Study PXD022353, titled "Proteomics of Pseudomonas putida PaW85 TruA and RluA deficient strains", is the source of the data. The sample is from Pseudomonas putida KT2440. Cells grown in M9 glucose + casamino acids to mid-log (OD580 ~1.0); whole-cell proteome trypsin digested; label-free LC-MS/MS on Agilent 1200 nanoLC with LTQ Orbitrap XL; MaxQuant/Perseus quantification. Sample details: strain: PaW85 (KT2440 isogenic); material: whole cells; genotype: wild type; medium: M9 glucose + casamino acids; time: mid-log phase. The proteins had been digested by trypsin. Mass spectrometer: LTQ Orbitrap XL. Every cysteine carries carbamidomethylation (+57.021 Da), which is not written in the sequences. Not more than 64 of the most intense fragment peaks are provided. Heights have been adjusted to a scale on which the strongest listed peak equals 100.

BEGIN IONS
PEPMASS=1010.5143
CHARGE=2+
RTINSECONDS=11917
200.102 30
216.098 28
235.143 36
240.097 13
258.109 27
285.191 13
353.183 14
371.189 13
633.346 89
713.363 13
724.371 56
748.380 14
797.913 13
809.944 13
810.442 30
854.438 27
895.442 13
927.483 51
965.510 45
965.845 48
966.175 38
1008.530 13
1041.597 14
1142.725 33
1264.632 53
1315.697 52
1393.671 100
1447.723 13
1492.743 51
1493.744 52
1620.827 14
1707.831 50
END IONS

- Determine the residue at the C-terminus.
  Lysine [K].

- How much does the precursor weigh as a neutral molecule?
  2019.014 Da, from (m/z − 1.00728) × 2.

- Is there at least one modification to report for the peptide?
  No, nothing to report.

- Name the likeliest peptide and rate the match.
  AAGLSGAVEQQLFDAMQRK - 99%

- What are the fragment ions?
  b3: 200.10
internal SGA: 216.10
internal EQ-H2O: 240.10
internal EQ: 258.11
y5: 633.35
y6: 748.38
y15++: 854.44
y7: 895.44
y8: 1008.53
y10: 1264.63
y11: 1393.67
y12: 1492.74
y12 13C: 1493.74
y14: 1620.83
y15: 1707.83

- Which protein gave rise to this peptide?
  ATP phosphoribosyltransferase regulatory subunit (hisZ, Q88DD7), residues 175 to 193.

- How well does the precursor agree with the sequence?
  We calculate m/z 1010.5177, so the error is -3.3 ppm.

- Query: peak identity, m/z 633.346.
  The annotation at m/z 633.346 is y5, which stands for the last 5 residues (AMQRK), charge 1+.